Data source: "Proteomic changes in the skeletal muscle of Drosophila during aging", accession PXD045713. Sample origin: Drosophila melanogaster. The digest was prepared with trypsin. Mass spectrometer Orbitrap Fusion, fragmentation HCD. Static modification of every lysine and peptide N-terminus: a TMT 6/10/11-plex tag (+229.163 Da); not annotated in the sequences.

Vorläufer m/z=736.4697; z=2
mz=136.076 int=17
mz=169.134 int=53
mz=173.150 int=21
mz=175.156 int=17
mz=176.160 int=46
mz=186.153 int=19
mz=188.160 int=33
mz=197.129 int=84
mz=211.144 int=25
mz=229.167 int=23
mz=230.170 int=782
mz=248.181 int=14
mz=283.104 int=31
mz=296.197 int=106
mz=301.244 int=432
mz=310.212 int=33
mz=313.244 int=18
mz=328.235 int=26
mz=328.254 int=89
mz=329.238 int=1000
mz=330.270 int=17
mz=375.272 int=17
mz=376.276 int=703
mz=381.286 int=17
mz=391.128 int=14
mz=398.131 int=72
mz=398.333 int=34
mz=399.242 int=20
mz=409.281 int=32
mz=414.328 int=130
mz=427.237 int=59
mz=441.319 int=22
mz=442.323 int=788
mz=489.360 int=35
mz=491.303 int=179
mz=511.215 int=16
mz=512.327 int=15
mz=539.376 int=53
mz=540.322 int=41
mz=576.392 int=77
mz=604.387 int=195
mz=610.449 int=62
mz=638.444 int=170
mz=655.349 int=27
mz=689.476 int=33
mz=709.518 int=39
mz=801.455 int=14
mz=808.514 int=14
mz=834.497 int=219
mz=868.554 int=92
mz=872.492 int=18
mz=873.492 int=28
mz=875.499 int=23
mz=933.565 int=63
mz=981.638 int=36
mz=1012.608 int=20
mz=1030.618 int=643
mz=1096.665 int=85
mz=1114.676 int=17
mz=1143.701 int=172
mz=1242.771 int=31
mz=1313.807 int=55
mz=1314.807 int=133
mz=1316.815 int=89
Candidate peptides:
#1 VLPVVMLDK (confidence 99%)
Modifications: only the fixed ones | Explained intensity: 84% | Bonds covered: 7 of 8 | Order taken from the database: V5-M6
What each peak is: 329.238 b1 | 442.323 b2 | 230.170 intact tag | 376.276 y1 | 1030.618 y7 | 301.244 a1 | 834.497 y5 | 604.387 y3 | 491.303 y2 | 1143.701 y8 | 638.444 b4 | 414.328 a2 | 296.197 int. PVV | 868.554 b6 | 1096.665 b8 | 197.129 int. PV | 933.565 y6 | 610.449 a4 | 427.237 int. PVVM | 539.376 b3 | 169.134 int. PV-CO | 540.322 int. PVVML | 981.638 b7 | 310.212 int. LPV | 409.281 int. LPVV | 655.349 int. PVVMLD | 211.144 int. LP | 1012.608 y7-H2O